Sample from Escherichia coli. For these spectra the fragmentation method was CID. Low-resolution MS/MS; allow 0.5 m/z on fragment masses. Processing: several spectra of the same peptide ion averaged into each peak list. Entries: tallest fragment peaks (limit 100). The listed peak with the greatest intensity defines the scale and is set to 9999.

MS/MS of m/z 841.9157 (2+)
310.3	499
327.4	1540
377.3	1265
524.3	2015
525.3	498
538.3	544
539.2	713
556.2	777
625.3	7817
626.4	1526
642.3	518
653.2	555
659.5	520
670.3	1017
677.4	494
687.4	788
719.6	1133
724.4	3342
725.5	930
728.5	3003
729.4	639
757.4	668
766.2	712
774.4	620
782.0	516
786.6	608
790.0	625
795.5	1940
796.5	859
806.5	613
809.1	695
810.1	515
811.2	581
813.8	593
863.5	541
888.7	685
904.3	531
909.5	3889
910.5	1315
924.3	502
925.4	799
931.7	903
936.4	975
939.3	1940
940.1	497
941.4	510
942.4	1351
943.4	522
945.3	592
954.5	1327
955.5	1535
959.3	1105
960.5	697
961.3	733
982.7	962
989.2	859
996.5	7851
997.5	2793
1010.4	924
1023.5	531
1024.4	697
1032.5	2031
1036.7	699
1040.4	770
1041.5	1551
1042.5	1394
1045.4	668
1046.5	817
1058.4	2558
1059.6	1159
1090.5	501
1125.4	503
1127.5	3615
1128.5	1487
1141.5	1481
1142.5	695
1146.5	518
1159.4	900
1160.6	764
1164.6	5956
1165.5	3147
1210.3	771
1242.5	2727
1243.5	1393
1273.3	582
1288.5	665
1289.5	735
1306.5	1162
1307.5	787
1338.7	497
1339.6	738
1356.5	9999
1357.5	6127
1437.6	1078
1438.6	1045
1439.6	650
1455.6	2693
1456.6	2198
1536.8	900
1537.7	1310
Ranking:
* NLVNDMSNAVTFMVK - 0.99
Theoretical neutral mass: 1681.8168 Da | Backbone bonds with an ion: 13 of 14 | Protein match: Serine/threonine transporter SstT (sstT, P0AGE4) | Protein's organism: Escherichia coli | Order not shown by the fragments: N1-L2
Peak identities:
ion	m/z
y3	377.3
y4	524.3
y5	625.3
y6	724.4
y7	795.5
y8	909.5
y9	996.5
y10	1127.5
y11	1242.5
y12	1356.5
y13	1455.6
y13++	728.5
b5	556.2
b6	687.4
b7	774.4
b9	959.3
b10	1058.4
b11	1159.4
b12	1306.5
b13	1437.6
b14	1536.8
y12-NH3	1339.6
b3-NH3	310.3
b5-H2O	538.3
b5-NH3	539.2
b6-NH3	670.3
b9-H2O	941.4
b9-NH3	942.4
b10-H2O	1040.4
b10-NH3	1041.5
b11-H2O	1141.5
b12-H2O	1288.5
b12-NH3	1289.5
y4 13C	525.3
y5 13C	626.4
y6 13C	725.5
y7 13C	796.5
y8 13C	910.5
b9-NH3 13C	943.4
y9 13C	997.5
b10 13C	1059.6
y10 13C	1128.5
b11 13C	1160.6
y11 13C	1243.5
b12 13C	1307.5
y12 13C	1357.5
y13 13C	1456.6